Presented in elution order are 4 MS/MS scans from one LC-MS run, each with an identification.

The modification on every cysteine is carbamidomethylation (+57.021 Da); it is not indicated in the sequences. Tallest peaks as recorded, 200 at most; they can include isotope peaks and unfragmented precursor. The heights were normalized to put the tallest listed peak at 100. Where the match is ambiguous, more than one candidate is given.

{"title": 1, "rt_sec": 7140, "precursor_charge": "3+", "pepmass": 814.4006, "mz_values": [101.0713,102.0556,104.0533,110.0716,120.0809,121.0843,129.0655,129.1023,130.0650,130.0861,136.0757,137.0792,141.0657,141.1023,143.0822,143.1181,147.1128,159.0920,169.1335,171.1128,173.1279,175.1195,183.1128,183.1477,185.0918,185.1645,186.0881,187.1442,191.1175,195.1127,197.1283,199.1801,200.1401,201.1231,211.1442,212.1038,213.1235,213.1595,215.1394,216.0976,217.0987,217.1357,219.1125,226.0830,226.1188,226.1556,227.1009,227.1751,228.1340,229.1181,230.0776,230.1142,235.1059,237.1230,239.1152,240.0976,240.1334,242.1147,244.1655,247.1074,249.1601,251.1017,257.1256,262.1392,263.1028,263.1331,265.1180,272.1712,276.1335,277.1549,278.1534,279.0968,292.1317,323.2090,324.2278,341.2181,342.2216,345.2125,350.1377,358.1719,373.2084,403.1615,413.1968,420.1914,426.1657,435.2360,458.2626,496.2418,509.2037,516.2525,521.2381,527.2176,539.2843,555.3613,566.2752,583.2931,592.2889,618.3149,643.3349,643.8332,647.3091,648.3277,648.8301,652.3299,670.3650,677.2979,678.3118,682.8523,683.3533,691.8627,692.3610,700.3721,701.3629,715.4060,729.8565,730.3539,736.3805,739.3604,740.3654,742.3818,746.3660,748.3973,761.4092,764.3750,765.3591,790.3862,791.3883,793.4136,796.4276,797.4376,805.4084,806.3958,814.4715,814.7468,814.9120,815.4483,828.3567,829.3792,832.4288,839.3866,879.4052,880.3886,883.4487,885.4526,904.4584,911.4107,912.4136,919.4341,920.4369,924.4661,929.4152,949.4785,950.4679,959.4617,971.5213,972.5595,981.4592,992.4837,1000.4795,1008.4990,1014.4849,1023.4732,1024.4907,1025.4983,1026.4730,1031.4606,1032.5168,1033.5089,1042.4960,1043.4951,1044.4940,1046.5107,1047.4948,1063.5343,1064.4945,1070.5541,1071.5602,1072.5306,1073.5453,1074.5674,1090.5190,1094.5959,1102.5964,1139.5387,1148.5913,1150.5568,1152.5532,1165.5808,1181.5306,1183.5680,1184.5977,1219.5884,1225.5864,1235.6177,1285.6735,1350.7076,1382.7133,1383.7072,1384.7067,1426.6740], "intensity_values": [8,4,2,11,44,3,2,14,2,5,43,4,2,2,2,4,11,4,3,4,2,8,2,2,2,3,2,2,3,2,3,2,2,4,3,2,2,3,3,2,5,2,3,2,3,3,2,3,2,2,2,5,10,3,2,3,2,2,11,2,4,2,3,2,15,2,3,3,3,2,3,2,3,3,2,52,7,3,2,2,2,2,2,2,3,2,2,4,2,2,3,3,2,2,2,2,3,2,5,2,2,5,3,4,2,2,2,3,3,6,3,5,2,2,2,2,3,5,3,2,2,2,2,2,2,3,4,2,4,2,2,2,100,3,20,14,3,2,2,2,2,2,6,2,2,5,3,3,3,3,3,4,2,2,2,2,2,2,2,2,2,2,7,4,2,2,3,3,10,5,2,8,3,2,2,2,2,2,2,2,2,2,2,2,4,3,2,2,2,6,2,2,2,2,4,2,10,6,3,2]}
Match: FDYTQQYIPHGYMELTIPPK
Assignment confidence: 90%
Next best: n/a
Backbone bonds with an ion: 10 of 19; Neutral mass: 2440.180 Da; Order not shown by the fragments: F1-D2, Q5-Y7, G11-I17
Ions assigned:
m/z 101.07: imm Q
m/z 102.06: imm E
m/z 104.05: imm M
m/z 110.07: imm H
m/z 120.08: imm F
m/z 121.08: imm F iso1
m/z 129.10: y1-H2O
m/z 130.09: y1-NH3
m/z 136.08: imm Y
m/z 137.08: imm Y iso1
m/z 147.11: y1
m/z 171.11: y3²⁺
m/z 183.15: internal-IP-CO
m/z 187.14: internal-LT-CO
m/z 195.11: internal-PP
m/z 197.13: internal-LT-H2O
m/z 211.14: internal-IP
m/z 212.10: internal-TQ-H2O
m/z 215.14: internal-LT
m/z 226.16: y2-H2O
m/z 230.11: internal-TQ
m/z 235.11: a2
m/z 237.12: internal-YT-CO
m/z 244.17: y2
m/z 247.11: internal-YT-H2O
m/z 249.16: internal-YI-CO
m/z 251.10: internal-DY-CO
m/z 257.13: internal-QQ
m/z 263.10: b2
m/z 265.12: internal-YT
m/z 277.15: internal-YI
m/z 279.10: internal-DY
m/z 292.13: internal-QY
m/z 323.21: y3-H2O
m/z 341.22: y3
m/z 342.22: y3 iso1
m/z 358.17: internal-TQQ
m/z 426.17: b3
m/z 509.20: b4-H2O
m/z 521.24: internal-YTQQ
m/z 527.22: b4
m/z 643.33: y11²⁺
m/z 643.83: y11²⁺ iso1
m/z 682.85: y12-H2O²⁺
m/z 683.35: y12-H2O²⁺ iso1
m/z 691.86: y12²⁺
m/z 692.36: y12²⁺ iso1
m/z 748.40: y13²⁺
m/z 885.45: y15-NH3²⁺
m/z 949.48: y16-NH3²⁺
m/z 1090.52: b18-H2O²⁺
m/z 1139.54: b19-NH3²⁺
m/z 1148.59: y10
m/z 1382.71: y12
m/z 1383.71: y12 iso1
m/z 1384.71: y12 iso2

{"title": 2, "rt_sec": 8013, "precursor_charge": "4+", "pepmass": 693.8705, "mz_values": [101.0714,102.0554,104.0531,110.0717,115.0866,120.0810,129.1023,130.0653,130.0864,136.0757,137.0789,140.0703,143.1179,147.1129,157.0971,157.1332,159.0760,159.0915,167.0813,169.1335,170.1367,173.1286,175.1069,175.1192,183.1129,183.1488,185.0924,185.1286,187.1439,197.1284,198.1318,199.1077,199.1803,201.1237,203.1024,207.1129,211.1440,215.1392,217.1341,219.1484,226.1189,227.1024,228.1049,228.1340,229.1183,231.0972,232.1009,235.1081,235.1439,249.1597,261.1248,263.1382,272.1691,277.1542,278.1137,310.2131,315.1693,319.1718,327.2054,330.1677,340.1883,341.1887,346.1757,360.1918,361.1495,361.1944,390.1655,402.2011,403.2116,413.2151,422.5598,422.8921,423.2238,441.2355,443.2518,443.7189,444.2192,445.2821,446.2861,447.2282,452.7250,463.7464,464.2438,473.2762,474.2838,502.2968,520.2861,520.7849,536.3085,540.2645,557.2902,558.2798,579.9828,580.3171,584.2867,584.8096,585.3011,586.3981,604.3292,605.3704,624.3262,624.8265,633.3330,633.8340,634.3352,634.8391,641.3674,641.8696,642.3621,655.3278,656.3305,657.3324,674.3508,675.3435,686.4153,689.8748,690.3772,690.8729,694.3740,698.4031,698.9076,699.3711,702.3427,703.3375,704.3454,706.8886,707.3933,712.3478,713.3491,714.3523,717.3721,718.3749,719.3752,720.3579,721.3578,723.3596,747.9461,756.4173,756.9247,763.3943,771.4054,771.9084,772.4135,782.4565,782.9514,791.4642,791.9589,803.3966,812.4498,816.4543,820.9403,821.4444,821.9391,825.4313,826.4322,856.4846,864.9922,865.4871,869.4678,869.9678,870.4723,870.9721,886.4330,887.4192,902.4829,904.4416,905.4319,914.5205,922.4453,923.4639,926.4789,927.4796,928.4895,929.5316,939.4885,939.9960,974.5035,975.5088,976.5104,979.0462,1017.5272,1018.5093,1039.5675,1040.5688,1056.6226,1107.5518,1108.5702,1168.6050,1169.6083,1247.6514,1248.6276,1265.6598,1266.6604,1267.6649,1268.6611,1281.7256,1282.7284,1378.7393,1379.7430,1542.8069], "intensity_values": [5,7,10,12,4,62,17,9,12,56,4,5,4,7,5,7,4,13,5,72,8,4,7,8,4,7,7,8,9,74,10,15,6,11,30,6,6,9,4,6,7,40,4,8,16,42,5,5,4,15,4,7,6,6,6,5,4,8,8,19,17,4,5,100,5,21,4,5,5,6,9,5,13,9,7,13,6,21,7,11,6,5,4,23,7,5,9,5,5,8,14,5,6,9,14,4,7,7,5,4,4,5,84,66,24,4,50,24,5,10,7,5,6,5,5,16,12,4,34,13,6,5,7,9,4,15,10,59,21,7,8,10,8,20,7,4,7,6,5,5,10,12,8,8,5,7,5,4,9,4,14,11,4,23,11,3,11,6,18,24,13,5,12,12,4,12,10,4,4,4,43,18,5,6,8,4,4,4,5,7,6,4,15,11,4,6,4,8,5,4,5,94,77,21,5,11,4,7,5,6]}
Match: TEVLNYTTIPVYLPEITIGAHQGSR
Assignment confidence: 99%
Next best: n/a
Backbone bonds with an ion: 21 of 24; Neutral mass: 2771.453 Da; Order not shown by the fragments: T1-E2, G23-S24
Ions assigned:
m/z 101.07: imm Q
m/z 102.06: imm E
m/z 110.07: imm H
m/z 136.08: imm Y
m/z 137.08: imm Y iso1
m/z 169.13: internal-PV-CO
m/z 170.14: internal-PV-CO iso1
m/z 175.12: y1
m/z 183.15: internal-IP-CO
m/z 187.14: internal-TI-CO
m/z 197.13: internal-PV
m/z 198.13: internal-PV iso1
m/z 199.11: internal-PE-CO
m/z 201.12: internal-EV-CO
m/z 203.10: a2
m/z 211.14: internal-IP
m/z 215.14: internal-TI
m/z 227.10: internal-PE
m/z 228.10: internal-PE iso1
m/z 228.13: internal-LN
m/z 229.12: internal-EV
m/z 231.10: b2
m/z 232.10: b2 iso1
m/z 235.14: internal-VY-CO
m/z 249.16: internal-YL-CO
m/z 263.14: internal-VY
m/z 277.15: internal-YL
m/z 278.11: internal-NY
m/z 310.21: internal-IPV
m/z 319.17: y3
m/z 330.17: b3
m/z 340.19: internal-LPE
m/z 341.19: internal-LPE iso1
m/z 360.19: internal-PVY
m/z 361.19: internal-PVY iso1
m/z 413.22: y8²⁺
m/z 422.56: y12³⁺
m/z 422.89: y12³⁺ iso1
m/z 441.24: internal-PEIT
m/z 443.25: b4
m/z 447.23: y4
m/z 463.75: y9²⁺
m/z 464.24: y9²⁺ iso1
m/z 473.28: internal-IPVY
m/z 474.28: internal-IPVY iso1
m/z 520.29: y10²⁺
m/z 520.78: y10²⁺ iso1
m/z 540.26: b5-NH3
m/z 557.29: b5
m/z 579.98: y16³⁺
m/z 580.32: y16³⁺ iso1
m/z 584.29: y5
m/z 584.81: y11²⁺
m/z 624.33: y12-H2O²⁺
m/z 624.83: y12-NH3²⁺
m/z 633.33: y12²⁺
m/z 633.83: y12²⁺ iso1
m/z 634.34: y12²⁺ iso2
m/z 634.84: y12²⁺ iso3
m/z 655.33: y6
m/z 656.33: y6 iso1
m/z 657.33: y6 iso2
m/z 689.87: y13²⁺
m/z 690.38: y13²⁺ iso1
m/z 690.87: y13²⁺ iso2
m/z 699.37: internal-PVYLPE
m/z 702.34: b6-H2O
m/z 703.34: b6-NH3
m/z 704.35: b6-NH3 iso1
m/z 712.35: y7
m/z 713.35: y7 iso1
m/z 714.35: y7 iso2
m/z 720.36: b6
m/z 721.36: b6 iso1
m/z 771.41: y14²⁺
m/z 771.91: y14²⁺ iso1
m/z 772.41: y14²⁺ iso2
m/z 803.40: b7-H2O
m/z 820.94: y15²⁺
m/z 821.44: y15²⁺ iso1
m/z 821.94: y15²⁺ iso2
m/z 825.43: y8
m/z 826.43: y8 iso1
m/z 869.47: y16²⁺
m/z 869.97: y16²⁺ iso1
m/z 870.47: y16²⁺ iso2
m/z 870.97: y16²⁺ iso3
m/z 904.44: b8-H2O
m/z 905.43: b8-NH3
m/z 922.45: b8
m/z 926.48: y9
m/z 927.48: y9 iso1
m/z 928.49: y9 iso2
m/z 1017.53: b9-H2O
m/z 1018.51: b9-NH3
m/z 1039.57: y10
m/z 1040.57: y10 iso1
m/z 1168.61: y11
m/z 1169.61: y11 iso1
m/z 1247.65: y12-H2O
m/z 1248.63: y12-NH3
m/z 1265.66: y12
m/z 1266.66: y12 iso1
m/z 1267.66: y12 iso2
m/z 1268.66: y12 iso3
m/z 1378.74: y13
m/z 1379.74: y13 iso1

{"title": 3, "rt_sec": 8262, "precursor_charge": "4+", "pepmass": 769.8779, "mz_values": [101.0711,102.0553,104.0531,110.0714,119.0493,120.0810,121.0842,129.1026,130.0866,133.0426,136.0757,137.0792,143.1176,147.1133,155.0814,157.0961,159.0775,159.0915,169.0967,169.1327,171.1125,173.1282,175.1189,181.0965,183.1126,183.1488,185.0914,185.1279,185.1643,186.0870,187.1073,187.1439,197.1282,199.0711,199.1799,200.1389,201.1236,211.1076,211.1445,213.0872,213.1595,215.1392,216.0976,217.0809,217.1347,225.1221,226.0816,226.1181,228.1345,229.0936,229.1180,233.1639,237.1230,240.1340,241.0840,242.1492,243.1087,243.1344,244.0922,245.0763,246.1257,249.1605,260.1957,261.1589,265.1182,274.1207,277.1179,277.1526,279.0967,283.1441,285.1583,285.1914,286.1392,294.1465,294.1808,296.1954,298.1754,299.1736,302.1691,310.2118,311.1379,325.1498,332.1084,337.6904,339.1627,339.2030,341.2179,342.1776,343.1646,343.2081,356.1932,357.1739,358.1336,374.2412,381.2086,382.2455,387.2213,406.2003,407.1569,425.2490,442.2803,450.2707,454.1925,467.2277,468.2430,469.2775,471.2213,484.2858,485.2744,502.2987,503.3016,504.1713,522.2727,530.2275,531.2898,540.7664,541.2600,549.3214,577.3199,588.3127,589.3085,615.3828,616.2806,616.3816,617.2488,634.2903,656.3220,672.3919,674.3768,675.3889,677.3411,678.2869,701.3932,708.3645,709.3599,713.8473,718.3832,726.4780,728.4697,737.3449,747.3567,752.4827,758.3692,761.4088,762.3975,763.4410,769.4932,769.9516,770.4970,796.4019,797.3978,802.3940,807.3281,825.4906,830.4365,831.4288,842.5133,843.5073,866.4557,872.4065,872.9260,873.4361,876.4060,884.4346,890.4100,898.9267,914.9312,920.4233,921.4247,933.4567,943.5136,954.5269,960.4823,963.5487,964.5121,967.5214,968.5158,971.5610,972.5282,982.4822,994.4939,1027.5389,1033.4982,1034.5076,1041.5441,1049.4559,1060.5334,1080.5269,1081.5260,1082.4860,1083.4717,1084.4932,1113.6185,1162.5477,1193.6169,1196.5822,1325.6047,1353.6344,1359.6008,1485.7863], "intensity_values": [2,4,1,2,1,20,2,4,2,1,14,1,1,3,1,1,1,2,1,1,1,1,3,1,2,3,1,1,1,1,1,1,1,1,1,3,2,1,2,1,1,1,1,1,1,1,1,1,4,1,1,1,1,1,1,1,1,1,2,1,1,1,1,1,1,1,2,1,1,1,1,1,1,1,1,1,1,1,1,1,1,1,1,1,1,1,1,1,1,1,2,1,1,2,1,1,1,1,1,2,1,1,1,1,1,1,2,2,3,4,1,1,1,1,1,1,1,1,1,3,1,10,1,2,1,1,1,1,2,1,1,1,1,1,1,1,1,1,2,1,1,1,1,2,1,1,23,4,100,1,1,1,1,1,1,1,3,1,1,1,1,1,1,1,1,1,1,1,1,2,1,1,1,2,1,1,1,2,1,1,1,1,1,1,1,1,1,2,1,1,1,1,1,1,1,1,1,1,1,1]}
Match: LNNEYLELNYREDEYFENIIQNLK
Assignment confidence: 90%
Next best: n/a
Backbone bonds with an ion: 13 of 23; Neutral mass: 3075.482 Da; Order not shown by the fragments: L1-N2, L6-E7, L8-F16
Ions assigned:
m/z 101.07: imm Q
m/z 102.06: imm E
m/z 120.08: imm F
m/z 121.08: imm F iso1
m/z 129.10: y1-H2O
m/z 130.09: y1-NH3
m/z 136.08: imm Y
m/z 137.08: imm Y iso1
m/z 147.11: y1
m/z 200.14: a2
m/z 211.11: b2-NH3
m/z 215.14: internal-LE-CO
m/z 216.10: internal-NE-CO
m/z 217.08: internal-ED-CO
m/z 225.12: internal-LE-H2O
m/z 226.08: internal-NE-H2O
m/z 228.13: b2
m/z 229.09: internal-NN
m/z 242.15: internal-IQ
m/z 243.11: internal-QN
m/z 243.13: internal-LE
m/z 244.09: internal-NE
m/z 245.08: internal-ED
m/z 260.20: y2
m/z 277.12: internal-FE
m/z 283.14: internal-YF-CO
m/z 311.14: internal-YF
m/z 325.15: b3-NH3
m/z 341.22: internal-NII
m/z 342.18: b3
m/z 356.19: internal-IQN
m/z 374.24: y3
m/z 406.20: internal-EYL
m/z 407.16: internal-NEY
m/z 454.19: b4-NH3
m/z 469.28: internal-NIIQ
m/z 471.22: b4
m/z 484.29: y4-H2O
m/z 485.27: y4-NH3
m/z 502.30: y4
m/z 503.30: y4 iso1
m/z 615.38: y5
m/z 616.28: b5-H2O
m/z 616.38: y5 iso1
m/z 617.25: b5-NH3
m/z 634.29: b5
m/z 728.47: y6
m/z 825.49: y7-NH3
m/z 842.51: y7
m/z 876.41: b7
m/z 954.53: y8-NH3
m/z 971.56: y8

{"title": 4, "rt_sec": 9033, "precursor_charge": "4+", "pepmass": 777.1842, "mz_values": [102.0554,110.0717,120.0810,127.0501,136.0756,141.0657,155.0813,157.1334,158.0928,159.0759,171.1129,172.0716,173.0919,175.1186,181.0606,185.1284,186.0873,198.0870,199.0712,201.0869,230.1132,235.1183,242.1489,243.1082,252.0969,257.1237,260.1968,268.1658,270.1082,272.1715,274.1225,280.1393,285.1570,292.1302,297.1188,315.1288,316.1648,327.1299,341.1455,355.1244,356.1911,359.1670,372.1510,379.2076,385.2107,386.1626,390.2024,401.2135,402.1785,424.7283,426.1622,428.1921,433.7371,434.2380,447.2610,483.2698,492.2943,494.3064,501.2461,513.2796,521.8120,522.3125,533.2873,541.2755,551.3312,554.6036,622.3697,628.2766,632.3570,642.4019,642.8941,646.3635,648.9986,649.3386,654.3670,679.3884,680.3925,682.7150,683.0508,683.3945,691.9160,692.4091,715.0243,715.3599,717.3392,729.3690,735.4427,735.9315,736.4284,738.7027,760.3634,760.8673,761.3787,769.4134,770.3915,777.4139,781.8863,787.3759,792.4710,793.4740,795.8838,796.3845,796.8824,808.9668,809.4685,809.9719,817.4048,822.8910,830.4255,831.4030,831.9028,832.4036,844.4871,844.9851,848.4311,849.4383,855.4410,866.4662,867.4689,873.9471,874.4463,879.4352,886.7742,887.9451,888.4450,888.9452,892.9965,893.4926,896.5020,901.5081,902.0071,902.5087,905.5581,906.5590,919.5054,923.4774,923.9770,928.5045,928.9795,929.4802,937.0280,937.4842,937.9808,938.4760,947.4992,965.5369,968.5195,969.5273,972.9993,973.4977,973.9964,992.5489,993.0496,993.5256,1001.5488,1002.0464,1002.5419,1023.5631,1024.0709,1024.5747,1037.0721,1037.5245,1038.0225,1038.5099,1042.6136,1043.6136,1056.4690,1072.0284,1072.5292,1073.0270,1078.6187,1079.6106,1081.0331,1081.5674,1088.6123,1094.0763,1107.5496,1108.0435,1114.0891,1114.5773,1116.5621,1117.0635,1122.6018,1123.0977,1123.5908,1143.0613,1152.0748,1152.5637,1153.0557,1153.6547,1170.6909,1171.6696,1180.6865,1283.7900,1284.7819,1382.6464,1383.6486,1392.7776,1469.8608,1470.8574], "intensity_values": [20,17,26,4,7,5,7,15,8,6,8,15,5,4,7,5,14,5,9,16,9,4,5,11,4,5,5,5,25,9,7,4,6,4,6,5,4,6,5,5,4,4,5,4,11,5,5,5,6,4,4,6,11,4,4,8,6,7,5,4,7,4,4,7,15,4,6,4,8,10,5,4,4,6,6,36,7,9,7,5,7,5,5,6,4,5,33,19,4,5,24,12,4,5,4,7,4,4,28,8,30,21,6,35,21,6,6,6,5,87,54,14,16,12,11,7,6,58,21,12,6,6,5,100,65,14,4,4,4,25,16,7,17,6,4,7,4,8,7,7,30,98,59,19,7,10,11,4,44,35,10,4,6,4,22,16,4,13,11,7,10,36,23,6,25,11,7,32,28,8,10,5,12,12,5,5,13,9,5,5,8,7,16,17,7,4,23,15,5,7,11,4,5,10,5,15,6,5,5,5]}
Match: LCQVSFLVLPGLCILSNILVPHGMGVLR
Assignment confidence: 90%
Next best: n/a
Backbone bonds with an ion: 13 of 27; Neutral mass: 3104.708 Da; Order not shown by the fragments: L1-C2, S5-L7, P10-L15, S16-I18, G23-L27
Ions assigned:
m/z 110.07: imm H
m/z 120.08: imm F
m/z 158.09: y1-NH3
m/z 175.12: y1
m/z 268.17: internal-LPG
m/z 274.12: b2
m/z 385.21: y7²⁺
m/z 402.18: b3
m/z 433.74: y8²⁺
m/z 434.24: y8²⁺ iso1
m/z 447.26: internal-VSFL
m/z 483.27: y9²⁺
m/z 501.25: b4
m/z 632.36: y6
m/z 654.37: internal-PGLCIL
m/z 682.72: y19³⁺
m/z 683.05: y19³⁺ iso1
m/z 717.34: b6-H2O
m/z 769.41: y7
m/z 830.43: b7-H2O
m/z 831.40: b7-NH3
m/z 832.40: b7-NH3 iso1
m/z 848.43: b7
m/z 849.44: b7 iso1
m/z 866.47: y8
m/z 867.47: y8 iso1
m/z 919.51: a8
m/z 947.50: b8
m/z 965.54: y9
m/z 1023.56: y19²⁺
m/z 1024.07: y19²⁺ iso1
m/z 1024.57: y19²⁺ iso2
m/z 1078.62: y10
m/z 1392.78: y13

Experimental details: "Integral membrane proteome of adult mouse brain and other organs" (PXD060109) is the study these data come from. Organism: Mus musculus. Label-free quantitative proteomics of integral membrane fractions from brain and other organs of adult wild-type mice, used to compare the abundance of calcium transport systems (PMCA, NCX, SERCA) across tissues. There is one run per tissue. Sample conditions: genotype: wild type; material: kidney; extract: integral membrane fraction (carbonate-extracted); time: adult. Protease used: trypsin.